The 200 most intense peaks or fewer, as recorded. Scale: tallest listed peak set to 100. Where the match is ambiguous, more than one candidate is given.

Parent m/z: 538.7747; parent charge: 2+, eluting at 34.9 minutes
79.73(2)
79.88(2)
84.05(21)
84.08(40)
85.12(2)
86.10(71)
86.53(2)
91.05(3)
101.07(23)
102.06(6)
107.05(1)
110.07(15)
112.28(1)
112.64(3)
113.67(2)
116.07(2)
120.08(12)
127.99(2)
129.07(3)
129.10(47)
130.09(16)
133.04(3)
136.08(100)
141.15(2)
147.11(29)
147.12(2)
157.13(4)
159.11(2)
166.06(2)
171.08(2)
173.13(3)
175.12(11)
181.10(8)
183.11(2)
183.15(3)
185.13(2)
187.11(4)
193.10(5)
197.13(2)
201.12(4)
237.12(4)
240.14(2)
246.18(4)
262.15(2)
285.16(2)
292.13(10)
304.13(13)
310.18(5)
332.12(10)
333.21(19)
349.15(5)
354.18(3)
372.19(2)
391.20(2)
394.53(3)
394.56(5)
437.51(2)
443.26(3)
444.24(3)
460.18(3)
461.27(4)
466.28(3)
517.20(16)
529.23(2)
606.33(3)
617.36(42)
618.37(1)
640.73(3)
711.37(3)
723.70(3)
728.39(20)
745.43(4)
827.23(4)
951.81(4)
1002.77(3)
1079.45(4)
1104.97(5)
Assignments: 147.11 is y1, 246.18 is y2, 333.21 is y3, 461.27 is y4, 617.36 is y6, 332.12 is b3, 460.18 is b4, 517.20 is b5, 129.10 is y1-H2O, 130.09 is y1-NH3, 443.26 is y4-H2O, 444.24 is y4-NH3, 728.39 is y7-NH3, 84.05 is a1, 304.13 is a3, 159.11 is SV-CO internal, 187.11 is SV internal, 285.16 is QGV internal, 292.13 is YQ internal, 349.15 is GYQ internal, 372.19 is GVQS internal, 84.08 is imm K-NH3, 101.07 is imm Q, 136.08 is imm Y, 618.37 is y6 isotope
Top candidate: [Gln->pyro-Glu]-QGYQGVQSVK
Confidence: 0.99
Other contenders: none in contention
Mods: cyclisation to pyroglutamate on the N-terminus
Chemical formula: C47H73N13O16
Theoretical neutral mass: 1075.5298 Da
Precursor mass error: +4.7 ppm
Share of listed intensity explained: 63%
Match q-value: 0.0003
Source protein: Calcium-transporting ATPase (SMA1, Q27779)
Observed mass: 1075.535 Da
Order not shown by the fragments: Q1-Y3

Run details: Species: Schistosoma mansoni. Sample conditions: material: esophageal fragment; time: adult, 45 days after mouse infection. The peptides come from proteins digested with trypsin.